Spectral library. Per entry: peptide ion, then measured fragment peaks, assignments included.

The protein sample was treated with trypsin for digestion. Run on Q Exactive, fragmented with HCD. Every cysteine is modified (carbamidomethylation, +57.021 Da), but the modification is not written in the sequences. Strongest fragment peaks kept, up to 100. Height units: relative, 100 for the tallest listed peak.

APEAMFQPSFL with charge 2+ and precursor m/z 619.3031
86.097 33 Imm-L/I
97.065 2
97.488 3
101.072 8 Imm-Q
102.055 2 Imm-E
104.054 3 Imm-M
110.072 2
115.076 1
115.087 1
116.071 1
120.081 100 Imm-F
123.081 2
125.071 2
129.066 2
129.103 8
130.087 2
132.102 14 y(1)
136.076 3
139.087 1
141.102 5 a(2)
147.113 3
157.097 7 internal PS-CO
159.092 2
165.102 2
167.082 13 internal PS-H2O
169.086 2
169.097 5 b(2)
175.119 2
178.054 2
179.107 1
183.102 1
183.150 2
185.092 9 internal PS
187.144 2
197.129 1
199.108 2 internal PE-CO
201.087 4 internal EA
201.124 1
203.085 1 internal AM
207.113 7 internal SF-CO
208.109 2
209.092 3 internal PE-H2O
210.026 3
211.144 2
215.139 2
217.082 2
226.119 1 internal QP
227.103 8 internal PE
229.119 1
233.165 2
235.108 5 internal SF
244.129 1
251.068 5
253.141 1
255.157 2
262.120 1
276.135 7 internal FQ
278.114 2
279.171 14 y(2)
280.130 2 b(3)-H2O
286.156 2
295.141 2
298.140 22 b(3)
314.118 1
314.151 7 internal PSF-H2O
315.167 2
332.162 4 internal PSF
350.153 1 internal AMF
361.200 2
366.203 1 y(3)
369.178 9 b(4)
401.186 3
407.175 2 internal MFQ
409.171 1
421.190 1
424.219 7
429.181 7 internal PEAM
445.211 1
463.256 7 y(4)
471.225 2
472.223 4 a(5)
473.232 2
478.214 2 internal AMFQ
480.212 2
487.291 3
500.218 14 b(5)
516.246 2
571.288 1
576.249 4 internal PEAMF
593.278 1
602.268 2
647.287 10 b(6)
664.312 6
704.309 3 internal PEAMFQ
747.349 2 a(7)
757.336 1 b(7)-H2O
758.322 2 b(7)-NH3
775.345 8 b(7)
941.418 1 b(9)-H2O
944.458 1
Match probability: 99%